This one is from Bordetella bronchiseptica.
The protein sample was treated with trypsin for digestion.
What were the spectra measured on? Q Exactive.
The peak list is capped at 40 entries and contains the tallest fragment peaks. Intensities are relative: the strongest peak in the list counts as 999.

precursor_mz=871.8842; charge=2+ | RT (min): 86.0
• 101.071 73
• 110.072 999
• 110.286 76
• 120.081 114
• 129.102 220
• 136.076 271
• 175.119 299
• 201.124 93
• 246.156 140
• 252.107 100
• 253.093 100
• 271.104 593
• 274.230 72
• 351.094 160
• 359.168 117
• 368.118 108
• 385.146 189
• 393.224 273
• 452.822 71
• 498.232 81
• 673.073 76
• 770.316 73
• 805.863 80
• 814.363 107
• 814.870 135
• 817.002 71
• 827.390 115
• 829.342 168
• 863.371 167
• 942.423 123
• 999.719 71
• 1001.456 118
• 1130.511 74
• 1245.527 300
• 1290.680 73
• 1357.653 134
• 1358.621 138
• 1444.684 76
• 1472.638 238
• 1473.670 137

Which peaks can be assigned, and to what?
- y2+, 271.104
- y3+, 385.146
- y4+, 498.232
- y15++, 814.363
- b3+, 359.168
- b8+, 829.342
- b9+, 942.423
- b11+, 1130.511
- b12+, 1245.527
- b13+, 1358.621
- b14+, 1472.638
- y2-H2O+, 253.093
- y3-NH3+, 368.118
- y15-NH3++, 805.863
- parent-NH3++, 863.371
- LS internal, 201.124
- NH internal, 252.107
- Imm-H, 110.072
- y15++ iso1, 814.870

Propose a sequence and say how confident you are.
DSRPGSNDLSTDLNHD [0.99]

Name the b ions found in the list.
b3, b8, b9, b11, b12, b13 and b14.

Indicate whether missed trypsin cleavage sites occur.
No, none.

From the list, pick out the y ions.
y2, y3, y4 and y15.